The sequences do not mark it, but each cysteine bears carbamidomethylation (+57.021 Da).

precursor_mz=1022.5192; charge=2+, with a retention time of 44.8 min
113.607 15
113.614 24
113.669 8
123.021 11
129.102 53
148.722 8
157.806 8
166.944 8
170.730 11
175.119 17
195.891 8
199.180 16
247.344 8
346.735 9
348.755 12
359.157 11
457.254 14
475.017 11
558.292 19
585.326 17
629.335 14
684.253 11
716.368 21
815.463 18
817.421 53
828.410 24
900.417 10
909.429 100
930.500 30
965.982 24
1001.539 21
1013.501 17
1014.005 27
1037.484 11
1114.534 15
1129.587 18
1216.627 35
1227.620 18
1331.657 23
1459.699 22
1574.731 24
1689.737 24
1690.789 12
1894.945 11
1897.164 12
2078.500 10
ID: IIKDDQDSQAITSATGGPAR (prob. 0.99)
Mods: none | Monoisotopic mass: 2043.0233 Da | Intensity explained: 69% | Backbone bonds with an ion: 16 of 19 | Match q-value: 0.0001 | Organism: Marchantia polymorpha | Residues the ladder does not order: G16-A19
Assigned peaks:
  175.119 y1
  457.254 y5
  558.292 y6
  629.335 y7
  716.368 y8
  817.421 y9
  930.500 y10
  1001.539 y11
  1129.587 y12
  1216.627 y13
  1331.657 y14
  1459.699 y15
  1574.731 y16
  1689.737 y17
  909.429 y18^2+
  965.982 y19^2+
  585.326 b5
  828.410 b7
  1114.534 b10
  1227.620 b11
  900.417 y18-H2O^2+
  199.180 a2
  1013.501 precursor-H2O^2+
  1014.005 precursor-NH3^2+
  359.157 int(KDD)

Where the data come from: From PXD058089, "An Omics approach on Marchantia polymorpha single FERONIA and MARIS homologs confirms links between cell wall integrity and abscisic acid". Organism(s): Marchantia polymorpha. Sample conditions: run type: fraction series; material: thallus with rhizoids; pooled conditions: Tak-1, Tak-2, Mpfer-1, Mpmri-1; extract: strong cation exchange fractionation; fraction: SCX fraction 6. enzyme=trypsin. Spectra were acquired by HCD fragmentation; the instrument was Q Exactive Plus.